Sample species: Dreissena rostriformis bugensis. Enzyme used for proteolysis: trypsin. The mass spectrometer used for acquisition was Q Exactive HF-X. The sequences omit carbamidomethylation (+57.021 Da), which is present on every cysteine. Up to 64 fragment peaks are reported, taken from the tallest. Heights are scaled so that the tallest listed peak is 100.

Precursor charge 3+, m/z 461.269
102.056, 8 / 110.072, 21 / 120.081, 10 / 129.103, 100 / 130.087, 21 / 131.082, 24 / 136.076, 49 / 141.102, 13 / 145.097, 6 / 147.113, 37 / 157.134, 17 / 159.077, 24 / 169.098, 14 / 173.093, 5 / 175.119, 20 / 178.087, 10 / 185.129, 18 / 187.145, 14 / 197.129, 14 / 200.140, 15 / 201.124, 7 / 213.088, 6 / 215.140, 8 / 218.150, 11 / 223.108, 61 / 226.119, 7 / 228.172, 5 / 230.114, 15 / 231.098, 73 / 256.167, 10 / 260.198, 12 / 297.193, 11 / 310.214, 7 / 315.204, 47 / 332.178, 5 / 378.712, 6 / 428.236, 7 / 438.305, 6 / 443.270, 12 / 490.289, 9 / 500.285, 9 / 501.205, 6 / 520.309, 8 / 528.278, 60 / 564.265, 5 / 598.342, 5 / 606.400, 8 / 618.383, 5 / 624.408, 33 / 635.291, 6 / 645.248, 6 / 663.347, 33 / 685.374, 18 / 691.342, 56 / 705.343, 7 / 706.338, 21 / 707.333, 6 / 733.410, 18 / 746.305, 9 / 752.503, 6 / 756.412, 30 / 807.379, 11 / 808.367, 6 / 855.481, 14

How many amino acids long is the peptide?
14 amino acid residues.

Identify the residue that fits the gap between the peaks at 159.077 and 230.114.
The step is 71.037; alanine (A) has residue mass 71.037 and matches it.

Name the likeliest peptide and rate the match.
#1 SAAIALVASGTHKR (very strong)

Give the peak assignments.
immonium H (110.072), a2 (131.082), b2 (159.077), y1 (175.119), b3 (230.114), y7++ (378.712), y10++ (520.309), y5 (598.342), y6 (685.374), y7 (756.412), y8 (855.481)

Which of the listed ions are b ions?
b2 and b3.

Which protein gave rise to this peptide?
Ribosomal protein L2 (DPMN_005622, A0A9D4MT33, Dreissena polymorpha), residues 132 to 145.